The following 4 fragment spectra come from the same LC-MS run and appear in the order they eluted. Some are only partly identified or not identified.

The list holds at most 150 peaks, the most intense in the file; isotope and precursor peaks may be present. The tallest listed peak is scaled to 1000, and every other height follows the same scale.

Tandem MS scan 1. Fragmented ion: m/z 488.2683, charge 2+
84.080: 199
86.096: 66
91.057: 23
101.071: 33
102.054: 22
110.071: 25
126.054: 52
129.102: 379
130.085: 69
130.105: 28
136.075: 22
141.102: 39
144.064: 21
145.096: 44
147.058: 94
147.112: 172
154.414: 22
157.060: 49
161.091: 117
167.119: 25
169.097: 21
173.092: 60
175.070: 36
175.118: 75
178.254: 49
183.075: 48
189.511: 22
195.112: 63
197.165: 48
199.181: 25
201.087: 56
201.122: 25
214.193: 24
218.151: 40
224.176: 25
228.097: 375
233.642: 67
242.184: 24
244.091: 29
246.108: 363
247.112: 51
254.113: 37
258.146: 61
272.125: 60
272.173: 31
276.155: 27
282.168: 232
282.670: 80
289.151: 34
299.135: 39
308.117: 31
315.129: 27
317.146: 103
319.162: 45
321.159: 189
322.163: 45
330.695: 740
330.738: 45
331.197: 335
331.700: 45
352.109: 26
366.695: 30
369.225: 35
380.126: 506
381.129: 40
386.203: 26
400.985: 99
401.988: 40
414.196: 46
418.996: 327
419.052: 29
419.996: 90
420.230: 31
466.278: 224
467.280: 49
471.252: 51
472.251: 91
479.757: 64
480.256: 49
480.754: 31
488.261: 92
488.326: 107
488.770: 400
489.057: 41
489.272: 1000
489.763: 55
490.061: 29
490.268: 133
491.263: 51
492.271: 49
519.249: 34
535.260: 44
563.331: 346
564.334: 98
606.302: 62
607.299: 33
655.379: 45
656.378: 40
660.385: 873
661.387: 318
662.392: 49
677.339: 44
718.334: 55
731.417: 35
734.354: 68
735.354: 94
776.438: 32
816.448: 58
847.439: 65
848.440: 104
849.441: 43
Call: KLQDAVC[+71.0371]K
Assignment confidence: fairly confident
Close rivals: none found
Peak assignments:
147.112 → y1
321.159 → y2
420.230 → y3
491.263 → y4
606.302 → y5
734.354 → y6
847.439 → y7
242.184 → b2
655.379 → b6
129.102 → y1-H2O
130.085 → y1-NH3
224.176 → b2-H2O
214.193 → a2
479.757 → precursor-NH3^2
84.080 → imm. K-NH3
86.096 → imm. L/I
101.071 → imm. Q
130.105 → y1-H2O+i
322.163 → y2+i
480.256 → precursor-NH3^2+i
480.754 → precursor-NH3^2+2i
656.378 → b6+i

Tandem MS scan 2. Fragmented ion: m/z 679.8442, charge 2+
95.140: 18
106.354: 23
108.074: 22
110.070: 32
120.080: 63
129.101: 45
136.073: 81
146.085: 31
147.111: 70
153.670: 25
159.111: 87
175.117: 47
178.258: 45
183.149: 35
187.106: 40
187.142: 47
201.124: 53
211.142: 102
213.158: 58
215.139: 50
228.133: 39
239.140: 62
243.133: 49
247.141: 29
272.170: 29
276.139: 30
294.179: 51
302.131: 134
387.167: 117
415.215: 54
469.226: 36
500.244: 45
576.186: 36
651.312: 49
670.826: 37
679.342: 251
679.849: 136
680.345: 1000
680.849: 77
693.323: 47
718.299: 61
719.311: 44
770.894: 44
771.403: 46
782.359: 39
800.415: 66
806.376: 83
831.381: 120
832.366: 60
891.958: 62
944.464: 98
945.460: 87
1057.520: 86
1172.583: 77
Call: SVDILLEMC[+71.0371]HK
Assignment confidence: fairly confident
Close rivals: none found
Peak assignments:
147.111 → y1
718.299 → y5
831.381 → y6
944.464 → y7
1172.583 → y9
187.106 → b2
302.131 → b3
415.215 → b4
129.101 → y1-H2O
159.111 → a2
670.826 → precursor-H2O^2
110.070 → imm. H
945.460 → y7+i

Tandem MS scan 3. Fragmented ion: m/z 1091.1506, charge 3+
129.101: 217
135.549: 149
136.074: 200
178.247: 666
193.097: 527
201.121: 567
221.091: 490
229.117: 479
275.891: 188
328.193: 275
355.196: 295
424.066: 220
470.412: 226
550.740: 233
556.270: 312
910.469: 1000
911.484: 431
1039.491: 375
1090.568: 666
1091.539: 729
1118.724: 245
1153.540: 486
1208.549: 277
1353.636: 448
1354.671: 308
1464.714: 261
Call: GYVTDM[Oxidation]QHYQEMYQQSINEPEKFFDK
Assignment confidence: doubtful
Close rivals: GYVTDMQHYQEM[Oxidation]YQQSINEPEKFFDK, doubtful
Positional isomers that this scan does not fully resolve.
Peak assignments for the first candidate:
556.270 → y4
910.469 → y7
1039.491 → y8
1153.540 → y9
1353.636 → y11
221.091 → b2
129.101 → y1-H2O
1464.714 → y12-NH3
193.097 → a2
201.121 → VT internal
355.196 → PEK internal
136.074 → imm. Y

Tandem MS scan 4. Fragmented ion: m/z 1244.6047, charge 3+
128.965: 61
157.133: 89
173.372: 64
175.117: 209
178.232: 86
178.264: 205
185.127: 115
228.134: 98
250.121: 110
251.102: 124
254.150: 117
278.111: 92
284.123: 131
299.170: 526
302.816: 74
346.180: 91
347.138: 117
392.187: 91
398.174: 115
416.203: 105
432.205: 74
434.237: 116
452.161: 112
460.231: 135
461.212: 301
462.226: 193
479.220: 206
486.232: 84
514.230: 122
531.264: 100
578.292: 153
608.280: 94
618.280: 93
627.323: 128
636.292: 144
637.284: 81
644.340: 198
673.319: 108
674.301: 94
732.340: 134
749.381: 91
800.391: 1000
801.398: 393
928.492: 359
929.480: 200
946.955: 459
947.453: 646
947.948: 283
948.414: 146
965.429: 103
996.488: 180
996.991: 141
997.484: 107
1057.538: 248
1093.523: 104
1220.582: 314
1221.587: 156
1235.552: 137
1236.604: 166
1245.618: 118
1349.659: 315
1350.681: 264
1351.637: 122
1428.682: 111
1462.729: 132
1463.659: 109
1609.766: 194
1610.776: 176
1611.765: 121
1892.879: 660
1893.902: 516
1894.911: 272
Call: ALNYC[+71.0371]IQGTAGVSYIDVPADFIEYEKPLEGNDR
Assignment confidence: fairly confident
Close rivals: none found
Peak assignments:
175.117 → y1
461.212 → y4
800.391 → y7
928.492 → y8
1057.538 → y9
1220.582 → y10
1462.729 → y12
1609.766 → y13
1892.879 → y16
946.955 → y16^2
996.488 → y17^2
185.127 → b2
299.170 → b3
462.226 → b4
636.292 → b5
1349.659 → b13
392.187 → y7-NH3^2
618.280 → b5-H2O
732.340 → b6-NH3
157.133 → a2
434.237 → a4
228.134 → LN internal
251.102 → SY internal
278.111 → NY internal
284.123 → PAD internal
452.161 → NYC[+71.0371] internal
673.319 → PADFIE internal
801.398 → y7+i
947.453 → y16^2+i
947.948 → y16^2+2i
996.991 → y17^2+i
997.484 → y17^2+2i
1221.587 → y10+i
1610.776 → y13+i

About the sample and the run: Conditions of this sample: organism: Saccharomyces cerevisiae. Protease used: trypsin. Fragmentation = HCD.